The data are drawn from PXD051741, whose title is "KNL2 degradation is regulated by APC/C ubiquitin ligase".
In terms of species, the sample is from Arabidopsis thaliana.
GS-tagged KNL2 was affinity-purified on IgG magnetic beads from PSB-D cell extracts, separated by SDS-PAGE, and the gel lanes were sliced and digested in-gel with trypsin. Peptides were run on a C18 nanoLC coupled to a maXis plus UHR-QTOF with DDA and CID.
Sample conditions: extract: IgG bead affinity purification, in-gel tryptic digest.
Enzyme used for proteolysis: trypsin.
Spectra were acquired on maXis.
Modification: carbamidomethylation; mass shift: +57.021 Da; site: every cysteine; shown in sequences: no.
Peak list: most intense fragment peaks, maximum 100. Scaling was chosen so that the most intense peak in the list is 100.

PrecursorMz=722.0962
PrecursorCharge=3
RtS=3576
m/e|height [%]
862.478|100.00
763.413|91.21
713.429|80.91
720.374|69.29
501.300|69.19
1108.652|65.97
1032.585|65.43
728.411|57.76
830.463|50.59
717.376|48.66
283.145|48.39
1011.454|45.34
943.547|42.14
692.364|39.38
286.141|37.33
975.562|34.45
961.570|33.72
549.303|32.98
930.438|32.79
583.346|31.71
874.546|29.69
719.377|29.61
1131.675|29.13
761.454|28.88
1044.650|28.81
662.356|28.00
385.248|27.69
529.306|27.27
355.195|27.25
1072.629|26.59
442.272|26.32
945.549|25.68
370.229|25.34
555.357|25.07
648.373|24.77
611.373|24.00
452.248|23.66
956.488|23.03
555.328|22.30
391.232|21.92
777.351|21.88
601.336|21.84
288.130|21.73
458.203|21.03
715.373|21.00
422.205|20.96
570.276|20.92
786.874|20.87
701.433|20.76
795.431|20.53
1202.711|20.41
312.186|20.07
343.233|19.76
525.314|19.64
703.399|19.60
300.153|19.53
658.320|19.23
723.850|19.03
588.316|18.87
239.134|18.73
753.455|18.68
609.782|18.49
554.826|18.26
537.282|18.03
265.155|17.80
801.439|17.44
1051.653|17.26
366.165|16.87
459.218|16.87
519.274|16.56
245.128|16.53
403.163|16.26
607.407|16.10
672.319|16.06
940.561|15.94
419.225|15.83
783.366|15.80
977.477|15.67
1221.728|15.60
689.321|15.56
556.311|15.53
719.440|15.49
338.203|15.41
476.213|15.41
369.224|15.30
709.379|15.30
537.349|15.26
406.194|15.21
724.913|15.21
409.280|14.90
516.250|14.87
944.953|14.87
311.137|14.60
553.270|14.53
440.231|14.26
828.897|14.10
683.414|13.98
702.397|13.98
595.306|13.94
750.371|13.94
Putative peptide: KNPQLFPLGLLLITDPEKK (90%)
Modified residues: none; Monoisotopic mass: 2163.2667 Da; Intensity explained: 19%; Bond coverage: 8 of 18; Observed mass: 2163.267 Da; Stretches of unproven order: K1-N2, P3-F6, P7-L10, T14-D15, P16-E17
Fragment annotation: [(501.300, "y4"), (1108.652, "b10"), (728.411, "b6"), (830.463, "y7"), (717.376, "y6"), (943.547, "y8"), (961.570, "y17^2"), (945.549, "b17^2"), (611.373, "b11^2"), (555.328, "b10^2 M+1"), (300.153, "y5-NH3^2"), (554.826, "b10^2"), (1221.728, "b11")]